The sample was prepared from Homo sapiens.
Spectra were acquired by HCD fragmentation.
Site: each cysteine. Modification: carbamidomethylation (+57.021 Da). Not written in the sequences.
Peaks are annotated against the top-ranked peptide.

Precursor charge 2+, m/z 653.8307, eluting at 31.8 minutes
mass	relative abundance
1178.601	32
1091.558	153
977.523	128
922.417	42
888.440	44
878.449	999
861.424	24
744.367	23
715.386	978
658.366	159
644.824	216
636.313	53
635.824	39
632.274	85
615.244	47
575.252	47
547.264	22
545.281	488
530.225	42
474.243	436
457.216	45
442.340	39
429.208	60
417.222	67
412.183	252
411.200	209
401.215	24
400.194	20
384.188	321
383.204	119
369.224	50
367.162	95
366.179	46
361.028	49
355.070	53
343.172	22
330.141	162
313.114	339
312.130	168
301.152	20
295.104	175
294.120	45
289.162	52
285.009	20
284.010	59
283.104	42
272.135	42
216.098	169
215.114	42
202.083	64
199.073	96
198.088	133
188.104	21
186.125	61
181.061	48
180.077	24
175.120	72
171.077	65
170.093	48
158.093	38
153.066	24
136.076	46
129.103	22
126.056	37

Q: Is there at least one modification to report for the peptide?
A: Modifications to report: none.

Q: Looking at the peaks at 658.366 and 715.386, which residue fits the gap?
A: The peaks are 57.020 apart, matching glycine (G) with residue mass 57.021.

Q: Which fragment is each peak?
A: 175.120 y1 +R, 289.162 y3 +GG, 417.222 y5 +GA, 474.243 y6 +G, 545.281 y7 +A, 658.366 y8 +L, 715.386 y9 +G, 878.449 y10 +Y, 977.523 y11 +V, 1091.558 y12 +N, 1178.601 y13 +S, 216.098 b2 +QS, 330.141 b3 +N, 429.208 b4 +V, 158.093 y1-NH3, 215.114 y2-NH3, 272.135 y3-NH3, 343.172 y4-NH3, 400.194 y5-NH3, 457.216 y6-NH3, 861.424 y10-NH3, 198.088 b2-H2O, 199.073 b2-NH3, 312.130 b3-H2O, 313.114 b3-NH3, 411.200 b4-H2O, 412.183 b4-NH3, 575.252 b5-NH3, 632.274 b6-NH3, 744.367 b7-H2O, 188.104 a2, 401.215 a4, 644.824 precursor-H2O++, 202.083 internal-SN, 301.152 internal-SNV, 136.076 Imm-Y

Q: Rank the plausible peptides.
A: QSNVYGLAGGAGGR (near certain, 99%)

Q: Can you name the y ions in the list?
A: y1, y3, y5, y6, y7, y8, y9, y10, y11, y12 and y13.